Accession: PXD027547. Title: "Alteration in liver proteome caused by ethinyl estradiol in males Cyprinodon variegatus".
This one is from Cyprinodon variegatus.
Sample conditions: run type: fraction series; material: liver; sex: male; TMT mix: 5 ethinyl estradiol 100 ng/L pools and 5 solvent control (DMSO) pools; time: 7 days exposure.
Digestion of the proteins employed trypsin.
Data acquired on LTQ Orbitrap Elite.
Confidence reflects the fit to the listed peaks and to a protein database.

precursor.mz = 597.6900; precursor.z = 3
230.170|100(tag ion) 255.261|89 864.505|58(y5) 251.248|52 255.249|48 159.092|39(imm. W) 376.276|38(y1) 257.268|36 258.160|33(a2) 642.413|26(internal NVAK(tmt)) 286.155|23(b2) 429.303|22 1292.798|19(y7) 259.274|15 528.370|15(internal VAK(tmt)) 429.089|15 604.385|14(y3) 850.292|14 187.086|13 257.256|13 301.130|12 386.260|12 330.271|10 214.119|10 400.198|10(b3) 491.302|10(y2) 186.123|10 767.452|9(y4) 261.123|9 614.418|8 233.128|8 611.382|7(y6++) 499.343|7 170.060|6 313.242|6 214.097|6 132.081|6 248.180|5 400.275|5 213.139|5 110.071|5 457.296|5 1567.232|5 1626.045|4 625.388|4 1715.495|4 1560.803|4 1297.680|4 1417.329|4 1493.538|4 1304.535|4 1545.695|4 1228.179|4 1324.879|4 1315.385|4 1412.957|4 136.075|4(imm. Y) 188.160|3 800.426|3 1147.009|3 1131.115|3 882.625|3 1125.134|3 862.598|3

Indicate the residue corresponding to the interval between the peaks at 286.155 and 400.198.
With a residue mass of 114.043, asparagine (N) matches the gap of 114.043.

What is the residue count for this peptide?
Its length is 11 residues.

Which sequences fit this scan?
VWNVAK(tmt)PYIDK(tmt)
Probability correct: 0.98

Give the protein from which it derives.
Histidine ammonia-lyase (A0A3Q2DZE0), residues 612 to 622.

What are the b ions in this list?
b2 and b3.

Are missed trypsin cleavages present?
Missed cleavages: none.

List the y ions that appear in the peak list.
y1, y2, y3, y4, y5, y6 and y7.